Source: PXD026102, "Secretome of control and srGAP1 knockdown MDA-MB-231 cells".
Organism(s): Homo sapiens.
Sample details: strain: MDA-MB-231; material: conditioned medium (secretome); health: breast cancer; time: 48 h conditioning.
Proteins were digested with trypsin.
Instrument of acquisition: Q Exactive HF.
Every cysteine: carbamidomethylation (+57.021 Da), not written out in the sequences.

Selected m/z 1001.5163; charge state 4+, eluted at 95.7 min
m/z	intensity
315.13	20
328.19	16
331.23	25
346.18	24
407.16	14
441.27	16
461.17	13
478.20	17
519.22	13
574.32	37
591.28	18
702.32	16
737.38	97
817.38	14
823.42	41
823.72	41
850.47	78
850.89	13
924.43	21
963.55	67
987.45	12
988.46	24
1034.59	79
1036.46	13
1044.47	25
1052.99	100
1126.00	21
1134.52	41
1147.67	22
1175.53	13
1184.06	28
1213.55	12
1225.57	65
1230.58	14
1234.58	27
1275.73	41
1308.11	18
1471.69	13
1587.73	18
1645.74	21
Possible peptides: {"LMEDLDRNKDQEVNFQEYVTFLGALALIYNEALK": 0.99}
Error: +6.9 ppm
Explained intensity: 81%
Bond coverage: 18 of 33
Protein: Protein S100-A6 (S100A6, P06703)
Species: Homo sapiens
Assigned peaks: 315.13 -> int. NEA | 331.23 -> y3+ | 346.18 -> a3+ | 407.16 -> int. YNE | 478.20 -> int. YNEA | 519.22 -> int. NFQE | 574.32 -> y5+ | 702.32 -> b17+++ | 737.38 -> y6+ | 850.47 -> y7+ | 850.89 -> b14++ | 924.43 -> b15++ | 963.55 -> y8+ | 987.45 -> b8+ | 988.46 -> b16++ | 1034.59 -> y9+ | 1044.47 -> b17-NH3++ | 1052.99 -> b17++ | 1126.00 -> b18-NH3++ | 1134.52 -> b18++ | 1147.67 -> y10+ | 1175.53 -> b19-NH3++ | 1184.06 -> b19++ | 1213.55 -> b10-NH3+ | 1225.57 -> b20-H2O++ | 1230.58 -> b10+ | 1234.58 -> b20++ | 1275.73 -> y12+ | 1308.11 -> b21++
Probable co-eluting peptide: DLVILLYETALLSSGFSLEDPQTHANR [z=3] - 328.19 -> b3+ | 441.27 -> b4+ | 823.42 -> y7+ | 1471.69 -> y13+